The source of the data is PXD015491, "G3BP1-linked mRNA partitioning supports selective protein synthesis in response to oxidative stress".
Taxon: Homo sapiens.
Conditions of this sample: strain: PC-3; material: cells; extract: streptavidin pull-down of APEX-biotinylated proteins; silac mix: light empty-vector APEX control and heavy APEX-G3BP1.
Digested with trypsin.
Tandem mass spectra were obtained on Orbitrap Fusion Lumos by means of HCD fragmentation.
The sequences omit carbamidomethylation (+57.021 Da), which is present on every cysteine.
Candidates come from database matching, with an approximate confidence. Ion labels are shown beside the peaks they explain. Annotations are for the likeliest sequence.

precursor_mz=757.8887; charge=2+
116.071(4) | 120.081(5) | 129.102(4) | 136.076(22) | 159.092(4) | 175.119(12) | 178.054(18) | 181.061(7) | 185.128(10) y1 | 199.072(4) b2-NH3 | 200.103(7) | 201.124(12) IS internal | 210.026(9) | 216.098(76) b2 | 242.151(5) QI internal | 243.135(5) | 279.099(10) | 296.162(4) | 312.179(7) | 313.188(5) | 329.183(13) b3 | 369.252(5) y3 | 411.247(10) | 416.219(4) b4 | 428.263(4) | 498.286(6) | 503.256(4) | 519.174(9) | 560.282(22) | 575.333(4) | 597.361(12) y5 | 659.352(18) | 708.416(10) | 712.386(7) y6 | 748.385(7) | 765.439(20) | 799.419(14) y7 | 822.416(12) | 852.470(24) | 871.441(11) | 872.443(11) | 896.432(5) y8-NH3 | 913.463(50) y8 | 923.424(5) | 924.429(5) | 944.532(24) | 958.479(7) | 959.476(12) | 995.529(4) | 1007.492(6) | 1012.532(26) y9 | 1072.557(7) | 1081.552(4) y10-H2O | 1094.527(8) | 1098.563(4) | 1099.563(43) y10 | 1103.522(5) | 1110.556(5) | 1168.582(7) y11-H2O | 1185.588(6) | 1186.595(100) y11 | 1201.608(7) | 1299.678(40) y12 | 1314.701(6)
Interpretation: SQISSVNSDVEALR[Label:13C(6)15N(4)]
Confidence: 0.99
Next best: none in contention
PTMs: a heavy SILAC label on R14
Elemental formula: C55[13C]6H105N15[15N]4O25
Theoretical neutral mass: 1513.7612 Da
Precursor error: +1.1 ppm
Intensity explained: 52%
Backbone bonds with an ion: 10 of 13
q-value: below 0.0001
Organism: Homo sapiens
Precursor neutral mass: 1513.763 Da
Order taken from the database: S1-Q2, V10-E11, A12-L13